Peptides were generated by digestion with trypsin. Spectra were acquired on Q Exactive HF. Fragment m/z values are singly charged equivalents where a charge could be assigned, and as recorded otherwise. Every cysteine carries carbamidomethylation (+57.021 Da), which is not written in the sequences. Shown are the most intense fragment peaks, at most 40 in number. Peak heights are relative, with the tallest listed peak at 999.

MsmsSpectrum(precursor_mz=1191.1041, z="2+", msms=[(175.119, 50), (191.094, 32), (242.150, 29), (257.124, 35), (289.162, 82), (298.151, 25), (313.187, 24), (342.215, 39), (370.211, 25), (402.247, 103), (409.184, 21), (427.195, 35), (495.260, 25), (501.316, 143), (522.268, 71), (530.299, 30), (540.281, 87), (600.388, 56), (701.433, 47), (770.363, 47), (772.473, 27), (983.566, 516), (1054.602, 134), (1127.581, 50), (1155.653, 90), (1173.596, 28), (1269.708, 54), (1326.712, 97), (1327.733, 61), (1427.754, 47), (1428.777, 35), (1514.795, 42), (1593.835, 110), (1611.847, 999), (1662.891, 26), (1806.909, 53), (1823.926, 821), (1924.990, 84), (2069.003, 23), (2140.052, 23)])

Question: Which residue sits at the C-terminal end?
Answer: Arginine [R].

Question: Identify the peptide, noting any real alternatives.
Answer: IAGAGSTPDPSTGNTAPNATVVINR
Reliability: 99%

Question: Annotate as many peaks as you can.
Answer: 175.119 = y1, 242.150 = b3, 257.124 = int(AGAG), 289.162 = y2, 313.187 = b4, 342.215 = a5, 370.211 = b5, 402.247 = y3, 501.316 = y4, 540.281 = b7-H2O, 600.388 = y5, 701.433 = y6, 770.363 = b9, 772.473 = y7, 983.566 = y9, 1054.602 = y10, 1155.653 = y11, 1269.708 = y12, 1326.712 = y13, 1427.754 = y14, 1514.795 = y15, 1593.835 = y16-H2O, 1611.847 = y16, 1806.909 = y18-NH3, 1823.926 = y18, 1924.990 = y19, 2140.052 = y22

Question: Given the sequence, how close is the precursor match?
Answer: The calculated m/z is 1191.1064, so the error is -1.9 ppm.

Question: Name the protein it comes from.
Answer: Peptidyl-prolyl cis-trans isomerase (ppiB, A0ABY3ZAA7), residues 245 to 269.

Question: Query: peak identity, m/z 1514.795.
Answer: It is y15 at m/z 1514.795: the last 15 residues (STGNTAPNATVVINR), charge 1+.

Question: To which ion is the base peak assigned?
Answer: m/z 1611.847 = y16; the last 16 residues (PSTGNTAPNATVVINR), charge 1+.